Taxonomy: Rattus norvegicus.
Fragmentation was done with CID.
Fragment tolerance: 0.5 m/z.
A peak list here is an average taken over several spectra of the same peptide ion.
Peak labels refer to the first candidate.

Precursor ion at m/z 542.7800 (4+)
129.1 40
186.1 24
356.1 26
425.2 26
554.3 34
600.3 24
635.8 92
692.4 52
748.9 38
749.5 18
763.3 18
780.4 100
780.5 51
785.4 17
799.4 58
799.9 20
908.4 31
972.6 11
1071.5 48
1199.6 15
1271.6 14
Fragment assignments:
* 425.2 = y3
* 554.3 = y4
* 780.4 = y6
* 908.4 = y7
* 1071.5 = y8
* 1199.6 = y9
* 635.8 = y10^2+
* 692.4 = y11^2+
* 748.9 = y12^2+
* 799.4 = y13^2+
* 186.1 = b2
* 785.4 = b8
* 763.3 = y6-NH3
* 600.3 = y9^2+ or y15^3+
Potential peptides:
#1 NAGQTVTIIAQYKPEEYSR - 0.99
Modified residues: none
Formula: C95H150N26O32
Theoretical neutral mass: 2167.0909 Da
Intensity explained: 76%
Backbone bonds with an ion: 11 of 18
Source protein: Disks large homolog 4 (Dlg4, P31016)
Organism: Rattus norvegicus